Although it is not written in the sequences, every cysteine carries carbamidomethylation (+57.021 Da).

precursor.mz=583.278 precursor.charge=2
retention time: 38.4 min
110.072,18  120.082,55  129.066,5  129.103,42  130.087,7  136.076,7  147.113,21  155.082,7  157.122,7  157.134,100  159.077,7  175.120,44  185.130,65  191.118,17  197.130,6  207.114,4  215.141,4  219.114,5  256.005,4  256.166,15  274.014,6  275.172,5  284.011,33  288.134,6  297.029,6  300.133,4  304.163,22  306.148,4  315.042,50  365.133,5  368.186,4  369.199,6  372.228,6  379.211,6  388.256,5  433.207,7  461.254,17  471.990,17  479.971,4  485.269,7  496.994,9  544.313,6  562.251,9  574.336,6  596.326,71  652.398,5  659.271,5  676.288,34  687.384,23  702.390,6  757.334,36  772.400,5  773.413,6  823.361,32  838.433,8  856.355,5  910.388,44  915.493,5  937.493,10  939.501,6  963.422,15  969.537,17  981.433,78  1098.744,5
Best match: ALASFNQ(deam)EER
P(correct): 95%
Elemental formula: C49H76N14O19
Share of listed intensity explained: 49%
Bonds covered: 8 of 9
Neutral mass: 1164.541 Da
Order not shown by the fragments: A1-L2
Assigned peaks: 120.08: imm F | 157.13: a2 | 159.08: int(AS) | 175.12: y1 | 185.13: b2 | 256.17: b3 | 288.13: int(ASF-H2O) | 304.16: y2 | 306.15: int(ASF) | 433.21: y3 | 562.25: y4 | 659.27: y5-NH3 | 676.29: y5 | 823.36: y6 | 910.39: y7 | 963.42: y8-H2O | 981.43: y8

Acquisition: Organism(s): Homo sapiens. Protease used: trypsin. The experiment used HCD for fragmentation.